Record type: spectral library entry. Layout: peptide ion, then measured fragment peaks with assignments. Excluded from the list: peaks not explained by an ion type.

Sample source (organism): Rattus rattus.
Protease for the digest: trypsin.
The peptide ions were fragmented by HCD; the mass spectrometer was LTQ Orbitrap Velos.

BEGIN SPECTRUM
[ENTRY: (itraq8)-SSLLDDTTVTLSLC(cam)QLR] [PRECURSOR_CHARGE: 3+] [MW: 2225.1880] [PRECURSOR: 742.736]
# Mass,RelativeIntensity,label
101.071,9,imm. Q
133.043,16,imm. C(cam)
158.092,18,y1-NH3
173.129,29,int SL-CO
175.119,71,y1
183.113,14,int SL-H2O
187.144,25,int TL-CO
197.129,10,int TL-H2O
201.124,26,int SL
215.138,15,int TL
229.118,13,int LD
231.061,9,int DD
284.160,17,int TTV-H2O
288.203,13,y2
289.096,30,int C(cam)Q
302.172,9,int TTV
305.210,17,cleaved tag
392.242,28,b1
402.181,15,int LC(cam)Q
416.263,11,y3
461.264,32,b2-H2O
479.272,48,b2
564.361,23,a3
574.348,33,b3-H2O
576.292,36,y4
592.358,100,b3
689.376,28,y5
705.441,41,b4
776.407,79,y6
820.467,35,b5
889.490,29,y7
935.495,48,b6
990.544,40,y8
1018.535,12,b7-H2O
1089.605,10,y9
1119.575,11,b8-H2O
END SPECTRUM
Probability correct: 0.99

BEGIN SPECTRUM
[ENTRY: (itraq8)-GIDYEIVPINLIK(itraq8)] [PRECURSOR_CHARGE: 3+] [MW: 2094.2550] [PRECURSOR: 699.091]
# Mass,RelativeIntensity,label
102.055,7,imm. E
136.076,19,imm. Y
183.150,46,int PI-CO
197.129,2,int VP
200.140,9,int IN-CO
211.145,21,int PI
228.135,11,int IN
251.103,3,int DY-CO
279.098,2,int DY
293.114,4,int YE
305.210,6,cleaved tag
325.188,43,int PIN
341.219,4,int INL
362.231,27,b1
408.141,2,int DYE
438.272,11,int PINL
447.321,11,a2
451.316,47,y1
475.316,22,b2
564.400,26,y2
590.343,85,b3
677.484,7,y3
725.412,9,a4
753.406,31,b4
791.529,10,y4
854.455,17,a5
882.450,100,b5
904.611,2,y5
967.539,5,a6
995.534,22,b6
1001.665,6,y6
1094.605,6,b7
END SPECTRUM
Probability correct: 0.99

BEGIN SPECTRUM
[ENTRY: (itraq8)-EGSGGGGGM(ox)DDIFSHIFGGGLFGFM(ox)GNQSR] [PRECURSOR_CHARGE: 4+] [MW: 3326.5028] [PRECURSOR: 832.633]
# Mass,RelativeIntensity,label
110.072,52,imm. H
158.093,6,y1-NH3
175.119,18,y1
177.102,22,int FG-CO
197.104,8,int SH-CO
205.098,16,int FG
223.155,6,int HI-CO
225.099,9,int SH
251.151,7,int HI
262.152,20,y2
322.660,11,y6-CH4SO²⁺
338.183,8,int SHI
354.659,11,y6²⁺
372.168,8,int FSH
390.211,11,y3
396.192,7,y7-CH4SO²⁺
428.195,10,y7²⁺
434.253,37,b1
485.251,6,int IFSH
491.274,10,b2
504.253,15,y4
530.242,6,y9²⁺
544.243,8,y5-NH3
561.275,100,y5
578.308,10,b3
635.330,8,b4
644.312,54,y6-CH4SO
692.349,12,b5
708.310,42,y6
749.370,11,b6
791.380,21,y7-CH4SO
806.397,16,b7
848.402,69,y8-CH4SO
853.873,17,b15-H2O²⁺
862.874,18,b15²⁺
912.400,38,y8
919.417,13,b16²⁺
992.958,7,b17²⁺
995.469,25,y9-CH4SO
1059.473,14,y9
1078.488,17,b20²⁺
1135.033,6,b21²⁺
1176.506,10,b11-CH4SO
1240.505,17,b11
1353.578,6,b12
END SPECTRUM
Probability correct: 0.99

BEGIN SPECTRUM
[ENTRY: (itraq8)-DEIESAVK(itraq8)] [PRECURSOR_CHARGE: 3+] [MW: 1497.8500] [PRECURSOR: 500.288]
# Mass,RelativeIntensity,label
102.055,16,imm. E
131.082,5,int SA-CO
159.076,4,int SA
275.695,6,y2²⁺
305.210,6,cleaved tag
420.236,35,b1
451.315,85,y1
521.284,12,a2
549.279,100,b2
550.383,36,y2
621.421,7,y3
634.367,9,a3
644.355,3,b3-H2O
662.363,45,b3
708.452,11,y4
763.409,3,a4
791.406,21,b4
819.485,2,y5-H2O
837.499,2,y5
860.426,27,b5-H2O
878.437,11,b5
921.481,2,a6
931.464,7,b6-H2O
949.475,7,b6
END SPECTRUM
Probability correct: 0.99

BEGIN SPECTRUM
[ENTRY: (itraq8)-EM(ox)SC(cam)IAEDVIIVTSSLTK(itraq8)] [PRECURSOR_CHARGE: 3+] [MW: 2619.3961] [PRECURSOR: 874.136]
# Mass,RelativeIntensity,label
185.165,11,int VI-CO
199.181,8,int II-CO
201.087,17,int AE
201.124,10,int VT
213.160,10,int VI
227.066,6,int ED-H2O
227.175,9,int II
245.077,14,int ED
305.210,11,cleaved tag
314.207,6,int IVT
316.114,65,int AED
344.145,5,int EDV
415.182,9,int AEDV
429.198,13,int IAED
434.252,19,b1
451.315,66,y1
457.223,16,int EDVI
552.362,100,y2
581.286,16,b2
665.447,34,y3
668.320,9,b3
752.479,39,y4
828.350,38,b4
839.512,41,y5
922.550,6,y6-H2O
940.559,44,y6
941.436,77,b5
1012.472,25,b6
1039.627,22,y7
1141.513,9,b7
1152.712,8,y8
1192.543,6,b8-CH4SO
1256.542,29,b8
1355.609,7,b9
END SPECTRUM
Probability correct: 0.99

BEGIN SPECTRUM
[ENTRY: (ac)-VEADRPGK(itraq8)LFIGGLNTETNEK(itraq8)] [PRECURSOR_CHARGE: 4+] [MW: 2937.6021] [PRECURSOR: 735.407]
# Mass,RelativeIntensity,label
102.055,31,imm. E
142.087,18,b1
198.087,16,int NT-H2O
213.087,8,int TE-H2O
216.098,27,int NT
228.135,10,int LN
231.098,9,int TE
271.130,13,b2
305.210,20,cleaved tag
451.316,100,y1
562.349,26,y2-H2O
580.359,41,y2
600.339,20,b8²⁺
613.295,20,b5
656.879,47,b9²⁺
677.377,15,y3-NH3
694.404,34,y3
730.414,74,b10²⁺
778.426,12,y4-NH3
786.956,39,b11²⁺
795.450,37,y4
815.469,26,b12²⁺
843.978,67,b13²⁺
900.519,27,b14²⁺
924.484,8,y5
957.539,44,b15²⁺
999.060,12,b16-H2O²⁺
END SPECTRUM
Probability correct: 0.99